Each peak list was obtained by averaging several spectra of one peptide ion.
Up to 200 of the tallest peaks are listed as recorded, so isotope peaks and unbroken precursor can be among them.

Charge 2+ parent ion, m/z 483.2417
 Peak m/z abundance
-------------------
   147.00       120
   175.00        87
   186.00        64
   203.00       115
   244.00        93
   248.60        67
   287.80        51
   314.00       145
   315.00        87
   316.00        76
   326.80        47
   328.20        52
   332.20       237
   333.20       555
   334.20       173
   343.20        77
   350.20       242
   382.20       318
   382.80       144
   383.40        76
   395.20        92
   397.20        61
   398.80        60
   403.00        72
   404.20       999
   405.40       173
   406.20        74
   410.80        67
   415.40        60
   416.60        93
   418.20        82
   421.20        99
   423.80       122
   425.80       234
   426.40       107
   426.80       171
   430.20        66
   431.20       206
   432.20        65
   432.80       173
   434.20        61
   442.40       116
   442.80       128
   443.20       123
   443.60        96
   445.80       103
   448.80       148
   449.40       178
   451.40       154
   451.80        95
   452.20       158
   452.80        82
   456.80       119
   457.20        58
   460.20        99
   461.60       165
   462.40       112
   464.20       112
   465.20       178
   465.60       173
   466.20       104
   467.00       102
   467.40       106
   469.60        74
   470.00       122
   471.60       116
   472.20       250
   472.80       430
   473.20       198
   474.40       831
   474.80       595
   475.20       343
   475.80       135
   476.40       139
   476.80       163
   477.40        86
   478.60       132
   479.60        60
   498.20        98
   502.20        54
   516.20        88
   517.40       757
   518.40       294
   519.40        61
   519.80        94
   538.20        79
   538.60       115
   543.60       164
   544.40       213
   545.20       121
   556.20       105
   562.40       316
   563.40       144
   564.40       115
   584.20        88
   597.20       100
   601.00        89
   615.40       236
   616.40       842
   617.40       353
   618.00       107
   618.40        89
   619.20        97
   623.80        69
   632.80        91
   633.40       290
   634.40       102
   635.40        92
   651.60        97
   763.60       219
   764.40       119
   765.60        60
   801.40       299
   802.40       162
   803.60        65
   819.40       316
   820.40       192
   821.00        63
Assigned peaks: y1 at 147.00, b2 at 203.00, b3-H2O at 332.20, y2 at 333.20, b3 at 350.20, y6++ at 382.20, y3 at 404.20, y3 isotope at 405.40, b4-H2O at 431.20, b4-H2O isotope at 432.20, precursor-H2O++ at 474.40, y4 at 517.40, y4 isotope at 518.40, b5 at 562.40, b5 isotope at 563.40, b6-H2O at 615.40, y5 at 616.40, y5 isotope at 617.40, b6 at 633.40, b6 isotope at 634.40, y6 at 763.60, y6 isotope at 764.40, b7-H2O at 801.40, b7-H2O isotope at 802.40, b7 at 819.40, b7 isotope at 820.40
Ranked matches:
#1 DSM[+15.9949]VLAWK [confident, 99%]
Mods: oxidation on M3
Formula: C43H68N10O13S
Calculated mass: 964.4688 Da
Bond coverage: 6 of 7

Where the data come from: Sample origin: Danio rerio. Tandem mass spectra were obtained by CID. Fragment tolerance: 0.5 m/z.